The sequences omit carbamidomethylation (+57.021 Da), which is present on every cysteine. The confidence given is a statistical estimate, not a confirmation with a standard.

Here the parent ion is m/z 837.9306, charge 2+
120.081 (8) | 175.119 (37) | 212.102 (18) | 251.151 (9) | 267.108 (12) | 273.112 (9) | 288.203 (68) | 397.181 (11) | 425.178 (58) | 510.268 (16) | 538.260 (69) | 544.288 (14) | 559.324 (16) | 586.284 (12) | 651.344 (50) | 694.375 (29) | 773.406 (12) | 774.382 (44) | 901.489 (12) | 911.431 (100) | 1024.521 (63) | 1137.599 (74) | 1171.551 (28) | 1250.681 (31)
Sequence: SAEHLLLHTESQGPR - 99%
Modifications: none; Elemental formula: C71H115N23O24; Error: -1.1 ppm; Explained intensity: 79%; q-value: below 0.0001; Protein's organism: Myxococcus xanthus; Stretches of unproven order: S1-E3, T9-E10, S11-P14
Interpreted peaks:
m/z 175.12: y1
m/z 251.15: int(HL)
m/z 267.11: int(EH)
m/z 397.18: a4
m/z 425.18: b4
m/z 510.27: a5
m/z 538.26: b5
m/z 544.29: y5
m/z 651.34: b6
m/z 694.38: y12++
m/z 774.38: y7
m/z 901.49: b8
m/z 911.43: y8
m/z 1024.52: y9
m/z 1137.60: y10
m/z 1250.68: y11

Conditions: Sampled organism(s): Myxococcus xanthus DK 1622. Sample conditions: strain: DK1622 derivative. The enzyme used for digestion was trypsin. MS/MS acquired on Q Exactive.